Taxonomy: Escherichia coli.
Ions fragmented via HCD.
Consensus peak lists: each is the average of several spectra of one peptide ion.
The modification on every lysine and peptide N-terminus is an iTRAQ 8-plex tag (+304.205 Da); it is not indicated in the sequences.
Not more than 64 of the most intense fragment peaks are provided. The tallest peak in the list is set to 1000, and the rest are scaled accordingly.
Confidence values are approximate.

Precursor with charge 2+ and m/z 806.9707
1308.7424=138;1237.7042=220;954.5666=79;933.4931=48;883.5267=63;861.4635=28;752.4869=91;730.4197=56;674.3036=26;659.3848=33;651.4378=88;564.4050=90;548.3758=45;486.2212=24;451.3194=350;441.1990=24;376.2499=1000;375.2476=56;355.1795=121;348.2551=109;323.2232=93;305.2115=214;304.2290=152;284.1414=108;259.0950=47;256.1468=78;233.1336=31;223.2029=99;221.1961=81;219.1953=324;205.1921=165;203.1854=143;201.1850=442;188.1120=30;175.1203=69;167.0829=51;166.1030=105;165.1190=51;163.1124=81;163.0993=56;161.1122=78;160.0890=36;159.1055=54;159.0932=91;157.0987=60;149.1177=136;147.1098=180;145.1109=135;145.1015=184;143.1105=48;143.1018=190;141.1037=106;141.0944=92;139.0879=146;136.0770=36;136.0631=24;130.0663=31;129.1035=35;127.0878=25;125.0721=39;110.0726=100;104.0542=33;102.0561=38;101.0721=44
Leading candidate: APWAMTSLK (confidence 0.99)
PTMs: only the fixed ones | Chemical formula: C60[13C]14H121N17[15N]2O18S | Theoretical neutral mass: 1611.9268 Da | Cleavages seen: 7 of 8 | Protein match: Aminopeptidase N (pepN, P04825) | Position in protein: 223-231
Peak labels: 376.25 = b1, 451.32 = y1, 1237.70 = y8, 305.21 = whole tag, 355.18 = internal PWA, 348.26 = a1, 752.49 = y4, 159.09 = imm(W), 564.41 = y2, 651.44 = y3, 954.57 = y6, 883.53 = y5, 730.42 = b4, 104.05 = imm(M), 659.38 = b3, 861.46 = b5, 674.30 = internal PWAMTS, 486.22 = internal PWAM